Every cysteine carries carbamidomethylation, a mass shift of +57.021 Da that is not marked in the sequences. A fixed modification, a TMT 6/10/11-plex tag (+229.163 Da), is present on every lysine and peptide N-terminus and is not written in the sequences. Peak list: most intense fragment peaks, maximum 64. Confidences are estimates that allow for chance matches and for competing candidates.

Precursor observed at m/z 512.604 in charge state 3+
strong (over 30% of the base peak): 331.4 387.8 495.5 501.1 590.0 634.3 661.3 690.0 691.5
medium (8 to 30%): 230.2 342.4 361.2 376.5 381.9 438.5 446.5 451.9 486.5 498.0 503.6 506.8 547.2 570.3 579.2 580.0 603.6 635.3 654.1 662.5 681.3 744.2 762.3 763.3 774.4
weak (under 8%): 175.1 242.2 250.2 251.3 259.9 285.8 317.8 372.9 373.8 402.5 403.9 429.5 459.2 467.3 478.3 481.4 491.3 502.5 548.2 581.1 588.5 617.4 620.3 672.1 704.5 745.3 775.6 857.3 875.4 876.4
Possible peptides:
  SAICIQSWWR: 0.99
Mods: only the fixed ones
Calculated monoisotopic mass: 1534.7918 Da
Intensity explained: 50%
Backbone bonds with an ion: 7 of 9
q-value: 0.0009
Protein match: Unconventional myosin-Ic (MYO1C, O00159)
Residues: 760-769
Species: Homo sapiens
Precursor neutral mass: 1534.790 Da
Explained peaks:
  501.1 b3
  387.8 b5²⁺
  634.3 y4
  661.3 b4
  495.5 b7²⁺
  331.4 b4²⁺
  762.3 y5
  547.2 y3
  506.8 parent-H2O³⁺
  681.3 b9²⁺
  438.5 y6²⁺
  361.2 y2
  451.9 b6²⁺
  635.3 y4 M+1
  774.4 b5
  381.9 y5²⁺
  763.3 y5 M+1
  579.2 b8-H2O²⁺
  548.2 y3 M+1
  875.4 y6
  775.6 b5 M+1
  175.1 y1
  876.4 y6 M+1

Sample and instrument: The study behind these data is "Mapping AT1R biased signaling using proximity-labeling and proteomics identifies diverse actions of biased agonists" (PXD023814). Sample species: Homo sapiens. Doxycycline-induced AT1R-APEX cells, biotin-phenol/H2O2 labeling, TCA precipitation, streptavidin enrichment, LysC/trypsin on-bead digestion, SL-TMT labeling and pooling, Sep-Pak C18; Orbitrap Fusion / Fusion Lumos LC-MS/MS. Experimental condition: material: cells (streptavidin-enriched proximity-labeled proteins); genotype: doxycycline-inducible AT1R-APEX overexpression; extract: biotin-streptavidin enrichment; method: TMT multiplexed labeling, Orbitrap. Digestion enzyme: trypsin. Precursors were fragmented using CID. Fragment m/z values are accurate only to about 0.5.